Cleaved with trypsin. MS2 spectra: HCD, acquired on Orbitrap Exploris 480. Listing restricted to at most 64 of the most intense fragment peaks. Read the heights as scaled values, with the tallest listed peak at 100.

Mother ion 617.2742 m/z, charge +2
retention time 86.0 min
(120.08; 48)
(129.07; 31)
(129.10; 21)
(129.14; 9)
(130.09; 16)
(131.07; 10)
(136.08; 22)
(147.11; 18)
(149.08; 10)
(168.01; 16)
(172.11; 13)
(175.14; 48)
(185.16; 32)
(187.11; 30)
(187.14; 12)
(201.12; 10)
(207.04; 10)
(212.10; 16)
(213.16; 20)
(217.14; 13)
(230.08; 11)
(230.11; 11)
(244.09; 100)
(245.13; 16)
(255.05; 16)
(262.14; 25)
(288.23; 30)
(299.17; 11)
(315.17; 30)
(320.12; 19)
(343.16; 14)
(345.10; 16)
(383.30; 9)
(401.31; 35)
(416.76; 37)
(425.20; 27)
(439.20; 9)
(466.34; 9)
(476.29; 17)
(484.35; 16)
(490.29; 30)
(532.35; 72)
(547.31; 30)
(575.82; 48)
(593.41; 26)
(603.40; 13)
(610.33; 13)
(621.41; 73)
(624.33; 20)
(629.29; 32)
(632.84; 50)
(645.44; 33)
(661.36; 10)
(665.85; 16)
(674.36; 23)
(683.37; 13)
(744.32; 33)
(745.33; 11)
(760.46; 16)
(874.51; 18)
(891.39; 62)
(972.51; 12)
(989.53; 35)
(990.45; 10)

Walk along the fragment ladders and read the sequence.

Precursor: m/z 617.2742; charge: 2+; neutral mass: 1232.534 Da.

y fragments, read from the C-terminus, starting with one water and one proton (19.018):
y1 147.11: +128.09 = K
y2 262.14: +115.03 = D
y3 425.20: +163.06 = Y
y5 629.29: +204.09 = a gap that may be F + G (this step gives no order)
y6 744.32: +115.03 = D
y7 891.39: +147.07 = F
y8 990.45: +99.06 = V
How far from the last y ion to MH+? 243.09 = a gap that may be D + Q, or E + N, or G + W (this step gives no order)

b-ion series, N-terminus onward, starting at 1.007 (a proton):
b? 129.07: +128.06 = a gap that may be Q, or A + G (this step gives no order)
b? 244.09: +115.02 = D
b? 343.16: +99.07 = V

Partial sequence: <gap 128.06>DVFD<gap 204.09>YDK.

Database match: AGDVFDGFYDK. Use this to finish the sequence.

The gap of 128.06 is AG, calculated 128.059.
The gap of 204.09 is GF, calculated 204.090.
The whole peptide comes to 1232.535 Da, against 1232.534 measured.

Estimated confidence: 0.99
Assigned peaks:
- 120.08: imm. F
- 129.07: b2
- 129.10: y1-H2O
- 130.09: y1-NH3
- 136.08: imm. Y
- 147.11: y1
- 244.09: b3
- 262.14: y2
- 315.17: a4
- 320.12: int(FDG)
- 343.16: b4
- 425.20: y3
- 629.29: y5
- 744.32: y6
- 891.39: y7
- 990.45: y8